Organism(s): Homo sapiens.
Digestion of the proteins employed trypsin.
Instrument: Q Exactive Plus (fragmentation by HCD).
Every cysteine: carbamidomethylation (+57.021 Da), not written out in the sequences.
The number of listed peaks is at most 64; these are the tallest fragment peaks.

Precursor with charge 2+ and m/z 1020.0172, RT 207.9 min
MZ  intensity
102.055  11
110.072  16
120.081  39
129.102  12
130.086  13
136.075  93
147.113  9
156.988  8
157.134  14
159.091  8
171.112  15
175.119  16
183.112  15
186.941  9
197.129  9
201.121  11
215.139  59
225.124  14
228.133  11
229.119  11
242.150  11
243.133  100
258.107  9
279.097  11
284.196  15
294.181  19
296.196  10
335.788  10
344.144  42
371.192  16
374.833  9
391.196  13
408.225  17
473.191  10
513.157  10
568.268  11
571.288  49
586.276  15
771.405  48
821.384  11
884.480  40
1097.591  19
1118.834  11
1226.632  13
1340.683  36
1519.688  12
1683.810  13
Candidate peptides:
  IELDDLNENVLSLYNFK, 0.99
Molecular formula: C92H143N21O31 | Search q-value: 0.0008 | Source protein: Laminin subunit alpha-3 (LAMA3, Q16787) | Protein's organism: Homo sapiens | Termini: one end was not made by the enzyme
Assignments: 243.133 is b2+ | 136.075 is Y immonium | 215.139 is a2+ | 571.288 is y4+ | 771.405 is y6+ | 344.144 is LDD internal | 884.480 is y7+ | 120.081 is F immonium | 1340.683 is y11+ | 1097.591 is y9+ | 294.181 is y2+ | 408.225 is y3+ | 183.112 is LS-H2O internal | 586.276 is b5+ | 225.124 is b2-H2O+ | 1683.810 is y14+ | 130.086 is y1-NH3+ | 391.196 is y3-NH3+ | 1226.632 is y10+ | 129.102 is y1-H2O+ | 229.119 is LD internal | 228.133 is LN internal | 201.121 is LS internal | 568.268 is b5-H2O+ | 102.055 is E immonium | 147.113 is y1+